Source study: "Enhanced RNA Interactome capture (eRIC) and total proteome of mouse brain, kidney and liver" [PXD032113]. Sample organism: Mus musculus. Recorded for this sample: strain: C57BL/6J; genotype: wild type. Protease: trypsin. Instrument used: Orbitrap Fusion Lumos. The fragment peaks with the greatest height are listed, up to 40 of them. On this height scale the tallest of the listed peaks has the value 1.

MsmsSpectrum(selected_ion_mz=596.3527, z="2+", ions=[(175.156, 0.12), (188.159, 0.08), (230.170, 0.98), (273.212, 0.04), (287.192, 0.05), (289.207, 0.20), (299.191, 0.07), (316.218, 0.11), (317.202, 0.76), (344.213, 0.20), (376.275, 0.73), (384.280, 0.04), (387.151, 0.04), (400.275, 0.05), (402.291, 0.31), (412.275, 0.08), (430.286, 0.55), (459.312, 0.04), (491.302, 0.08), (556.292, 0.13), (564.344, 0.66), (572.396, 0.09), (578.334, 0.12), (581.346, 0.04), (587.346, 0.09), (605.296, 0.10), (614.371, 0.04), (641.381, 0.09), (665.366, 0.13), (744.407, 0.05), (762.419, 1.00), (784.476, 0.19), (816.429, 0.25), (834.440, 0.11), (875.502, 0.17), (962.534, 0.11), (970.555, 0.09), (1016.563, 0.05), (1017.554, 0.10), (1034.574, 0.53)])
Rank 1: [+229.1629]-SLPSSDK[+229.1629] (99%)
Chemical formula: C46[13C]8H92N10[15N]2O17 | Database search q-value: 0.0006 | Stretches of unproven order: none
Fragment matches: {"230.170": "tag ion", "289.207": "a1", "317.202": "b1", "376.275": "y1", "387.151": "int(PSSD)", "402.291": "a2", "412.275": "b2-H2O", "430.286": "b2", "491.302": "y2", "578.334": "y3", "587.346": "prec-H2O++", "614.371": "b4", "665.366": "y4", "744.407": "y5-H2O", "762.419": "y5", "816.429": "b6", "875.502": "y6"}